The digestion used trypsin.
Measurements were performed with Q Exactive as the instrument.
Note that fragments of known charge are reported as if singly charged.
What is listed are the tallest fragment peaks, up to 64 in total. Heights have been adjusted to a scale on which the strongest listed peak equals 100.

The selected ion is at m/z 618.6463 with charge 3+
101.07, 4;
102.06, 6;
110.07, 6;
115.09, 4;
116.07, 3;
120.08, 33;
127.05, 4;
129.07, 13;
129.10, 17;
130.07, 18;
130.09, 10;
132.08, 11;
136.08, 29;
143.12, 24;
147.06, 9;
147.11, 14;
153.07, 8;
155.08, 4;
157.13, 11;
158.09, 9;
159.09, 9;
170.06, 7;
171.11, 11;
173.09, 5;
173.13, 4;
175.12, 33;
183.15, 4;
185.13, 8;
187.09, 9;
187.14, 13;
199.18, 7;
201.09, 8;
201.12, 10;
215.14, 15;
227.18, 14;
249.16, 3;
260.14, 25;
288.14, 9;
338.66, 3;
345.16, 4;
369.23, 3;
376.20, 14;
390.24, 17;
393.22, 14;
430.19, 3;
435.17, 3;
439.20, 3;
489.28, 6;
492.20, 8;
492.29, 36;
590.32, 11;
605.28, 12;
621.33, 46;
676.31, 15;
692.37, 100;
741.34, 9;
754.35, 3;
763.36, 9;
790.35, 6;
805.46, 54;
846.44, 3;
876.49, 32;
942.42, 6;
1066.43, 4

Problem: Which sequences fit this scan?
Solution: AVC[+71.0371]M[+15.9949]IANSTAIAEVFAR, highly likely, 90%

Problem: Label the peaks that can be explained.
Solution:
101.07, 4 unknown;
102.06, 6 imm. E;
110.07, 6 unknown;
115.09, 4 unknown;
116.07, 3 unknown;
120.08, 33 imm. F;
127.05, 4 unknown;
129.07, 13 unknown;
129.10, 17 unknown;
130.07, 18 unknown;
130.09, 10 unknown;
132.08, 11 unknown;
136.08, 29 unknown;
143.12, 24 a2;
147.06, 9 unknown;
147.11, 14 unknown;
153.07, 8 unknown;
155.08, 4 int. TA-H2O;
157.13, 11 int. IA-CO;
158.09, 9 y1-NH3;
159.09, 9 unknown;
170.06, 7 unknown;
171.11, 11 b2;
173.09, 5 int. TA;
173.13, 4 unknown;
175.12, 33 y1;
183.15, 4 unknown;
185.13, 8 int. IA;
187.09, 9 unknown;
187.14, 13 unknown;
199.18, 7 unknown;
201.09, 8 int. AE;
201.12, 10 unknown;
215.14, 15 unknown;
227.18, 14 unknown;
249.16, 3 unknown;
260.14, 25 unknown;
288.14, 9 unknown;
338.66, 3 unknown;
345.16, 4 b3;
369.23, 3 unknown;
376.20, 14 y3-NH3;
390.24, 17 unknown;
393.22, 14 y3;
430.19, 3 unknown;
435.17, 3 int. C[+71.0371]M[+15.9949]I;
439.20, 3 unknown;
489.28, 6 y9^2;
492.20, 8 b4;
492.29, 36 y4;
590.32, 11 unknown;
605.28, 12 b5;
621.33, 46 y5;
676.31, 15 b6;
692.37, 100 y6;
741.34, 9 unknown;
754.35, 3 unknown;
763.36, 9 unknown;
790.35, 6 b7;
805.46, 54 y7;
846.44, 3 unknown;
876.49, 32 y8;
942.42, 6 unknown;
1066.43, 4 unknown

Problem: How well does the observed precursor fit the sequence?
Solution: Theoretical m/z = 618.6465, thus error = -0.3 ppm.

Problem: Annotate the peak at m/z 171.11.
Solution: m/z: 171.11 | Ion: b2 | Description: the first 2 residues (AV), charge 1+

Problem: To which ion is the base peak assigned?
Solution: At m/z 692.37: y6, corresponding to the last 6 residues (AEVFAR), charge 1+.

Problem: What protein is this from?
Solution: Tubulin alpha chain (TB927.1.2340, Q4GYY5), residues 374 to 390.